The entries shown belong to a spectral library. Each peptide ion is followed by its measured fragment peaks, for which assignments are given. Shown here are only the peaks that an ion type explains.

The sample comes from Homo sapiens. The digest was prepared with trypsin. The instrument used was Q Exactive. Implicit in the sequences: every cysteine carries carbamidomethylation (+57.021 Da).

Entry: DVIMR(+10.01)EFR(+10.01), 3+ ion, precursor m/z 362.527
86.096   100 Imm-L/I
88.039   10 a1
104.053   10 Imm-M
120.081   12 Imm-F
185.128   24 y1
187.108   97 a2
215.103   7 b2
314.175   6 y4²⁺
332.195   24 y2
379.698   36 y5²⁺
411.240   7 int(IMR(+10.01))
436.240   74 y6²⁺
540.284   4 int(IMR(+10.01)E)
740.368   14 y5-H2O
Confidence: 98%

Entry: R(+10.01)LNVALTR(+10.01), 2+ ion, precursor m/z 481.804
72.081   41 Imm-V
74.060   25 Imm-T
86.096   98 Imm-L/I
167.117   21 y1-H2O
185.127   100 y1
472.795   67 parent-H2O²⁺
493.314   16 b4
564.349   24 b5
677.434   14 b6
683.406   18 y6
796.495   10 y7
Confidence: 95%

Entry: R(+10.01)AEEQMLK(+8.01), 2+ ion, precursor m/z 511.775
84.044   30 Imm-E-H2O
86.096   100 Imm-L/I
104.053   70 Imm-M
137.116   52 y1-H2O
155.127   55 y1
268.209   16 y2
496.240   25 b4
624.294   47 b5
755.336   42 b6
Confidence: 99%